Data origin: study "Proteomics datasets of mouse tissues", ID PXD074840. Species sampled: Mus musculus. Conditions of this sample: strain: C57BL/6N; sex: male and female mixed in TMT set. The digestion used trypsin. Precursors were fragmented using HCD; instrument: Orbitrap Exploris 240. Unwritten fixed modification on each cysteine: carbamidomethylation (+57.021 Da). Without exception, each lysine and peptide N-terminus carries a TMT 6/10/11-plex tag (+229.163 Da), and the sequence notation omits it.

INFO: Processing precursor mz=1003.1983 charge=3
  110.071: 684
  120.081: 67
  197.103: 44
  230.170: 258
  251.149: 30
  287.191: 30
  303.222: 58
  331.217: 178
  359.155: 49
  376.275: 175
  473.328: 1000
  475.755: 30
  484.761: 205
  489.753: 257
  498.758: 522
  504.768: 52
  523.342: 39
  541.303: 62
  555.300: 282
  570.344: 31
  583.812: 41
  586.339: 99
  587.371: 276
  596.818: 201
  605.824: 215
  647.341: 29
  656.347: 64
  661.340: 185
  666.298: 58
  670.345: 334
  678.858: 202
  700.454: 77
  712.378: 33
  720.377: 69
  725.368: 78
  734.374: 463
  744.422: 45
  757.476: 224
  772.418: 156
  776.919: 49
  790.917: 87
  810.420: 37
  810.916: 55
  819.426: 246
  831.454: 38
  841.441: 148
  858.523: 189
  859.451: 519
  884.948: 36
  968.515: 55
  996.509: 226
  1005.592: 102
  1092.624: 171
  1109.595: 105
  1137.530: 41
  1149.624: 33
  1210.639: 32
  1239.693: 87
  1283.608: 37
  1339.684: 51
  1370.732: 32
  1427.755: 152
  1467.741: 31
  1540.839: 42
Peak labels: 376.275 -> y1 +K; 473.328 -> y2 +P; 587.371 -> y3 +N; 700.454 -> y4 +L; 757.476 -> y5 +G; 858.523 -> y6 +T; 1005.592 -> y7 +F; 1092.624 -> y8 +S; 1239.693 -> y9 +F; 1370.732 -> y10 +M; 1427.755 -> y11 +G; 1540.839 -> y12 +I; 331.217 -> b1 +T; 586.339 -> b4 +PGT; 772.418 -> b5 +W; 859.451 -> b6 +S; 996.509 -> b7 +H; 498.758 -> b7++; 1109.595 -> b8 +I; 555.300 -> b8++; 1210.639 -> b9 +T; 605.824 -> b9++; 1339.684 -> b10 +E; 670.345 -> b10++; 1467.741 -> b11 +Q; 734.374 -> b11++; 790.917 -> b12++ +I; 819.426 -> b13++ +G; 884.948 -> b14++ +M; 570.344 -> y3-NH3; 841.441 -> b6-H2O; 489.753 -> b7-H2O++; 596.818 -> b9-H2O++; 661.340 -> b10-H2O++; 725.368 -> b11-H2O++; 810.420 -> b13-H2O++; 810.916 -> b13-NH3++; 303.222 -> a1; 744.422 -> a5; 831.454 -> a6; 968.515 -> a7; 251.149 -> internal HI; 359.155 -> internal TEQ; 666.298 -> internal PGTWSH; 110.071 -> imm(H); 120.081 -> imm(F); 230.170 -> whole tag
Best candidate: TPGTWSHITEQIGMFSFTGLNPK
Match confidence: 0.99
PTMs: only the fixed ones
Chemical formula: C132[13C]8H213N31[15N]2O38S
Calculated mass: 3006.5679 Da
Precursor error: +1.7 ppm
Matched intensity: 89%
Bonds covered: 20 of 22
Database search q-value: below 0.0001
From protein: Aspartate aminotransferase, cytoplasmic (Got1, P05201)
Protein's organism: Mus musculus
Order not shown by the fragments: P2-T4